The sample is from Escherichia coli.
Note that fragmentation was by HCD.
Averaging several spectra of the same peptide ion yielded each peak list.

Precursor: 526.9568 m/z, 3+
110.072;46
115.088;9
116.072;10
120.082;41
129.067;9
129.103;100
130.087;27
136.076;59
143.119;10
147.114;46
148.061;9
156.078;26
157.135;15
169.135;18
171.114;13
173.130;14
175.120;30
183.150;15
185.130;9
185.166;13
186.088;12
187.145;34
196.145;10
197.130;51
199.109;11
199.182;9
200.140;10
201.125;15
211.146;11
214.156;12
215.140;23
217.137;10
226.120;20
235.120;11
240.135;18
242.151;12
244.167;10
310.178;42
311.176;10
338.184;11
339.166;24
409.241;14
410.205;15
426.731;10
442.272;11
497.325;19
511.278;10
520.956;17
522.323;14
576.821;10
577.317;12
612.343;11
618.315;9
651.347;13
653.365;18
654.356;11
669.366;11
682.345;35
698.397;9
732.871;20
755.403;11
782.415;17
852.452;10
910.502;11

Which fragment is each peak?
  147.114 y_1
  310.178 y_2
  409.241 y_3
  522.323 y_4
  653.365 y_5
  782.415 y_6
  910.502 y_7
  576.821 y_9++
  612.343 y_10++
  242.151 b_2
  669.366 b_6
  129.103 y_1-H2O
  130.087 y_1-NH3
  511.278 y_8-H2O++
  338.184 b_3-H2O
  339.166 b_3-NH3
  410.205 b_4-NH3
  651.347 b_6-H2O
  214.156 a_2
  520.956 p-H2O+++
  442.272 internal ALEK
  136.076 Imm-Y
  311.176 y_2 isotope
  577.317 y_9++ isotope

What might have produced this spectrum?
QLNALEKEMIVYK
Confidence: near certain
Other possibilities: none close

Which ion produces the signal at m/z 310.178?
m/z 310.178 is identified as y_2, representing the last 2 residues (YK), charge 1+.

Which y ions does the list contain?
y1, y2, y3, y4, y5, y6, y7, y9 and y10.